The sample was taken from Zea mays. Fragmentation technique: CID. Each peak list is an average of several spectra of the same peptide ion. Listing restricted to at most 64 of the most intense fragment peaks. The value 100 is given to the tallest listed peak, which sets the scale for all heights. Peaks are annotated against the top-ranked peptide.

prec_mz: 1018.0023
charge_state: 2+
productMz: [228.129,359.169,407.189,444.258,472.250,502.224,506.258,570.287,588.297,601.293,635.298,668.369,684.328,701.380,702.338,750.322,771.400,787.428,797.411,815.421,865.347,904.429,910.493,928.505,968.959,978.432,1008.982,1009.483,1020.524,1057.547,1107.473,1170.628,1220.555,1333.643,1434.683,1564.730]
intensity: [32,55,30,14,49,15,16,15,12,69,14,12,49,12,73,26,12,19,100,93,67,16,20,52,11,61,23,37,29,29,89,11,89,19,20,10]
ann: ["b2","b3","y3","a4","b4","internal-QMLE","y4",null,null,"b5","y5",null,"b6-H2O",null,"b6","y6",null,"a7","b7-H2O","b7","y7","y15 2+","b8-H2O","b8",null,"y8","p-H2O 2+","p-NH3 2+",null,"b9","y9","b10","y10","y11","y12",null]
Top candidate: VQMLETIIELDDEVMEK
Reliability: 99%
Mods: none
Molecular formula: C87H147N19O32S2
Monoisotopic mass: 2033.9901 Da
Intensity explained: 91%
Bonds covered: 13 of 16
Order not shown by the fragments: V1-Q2, M15-K17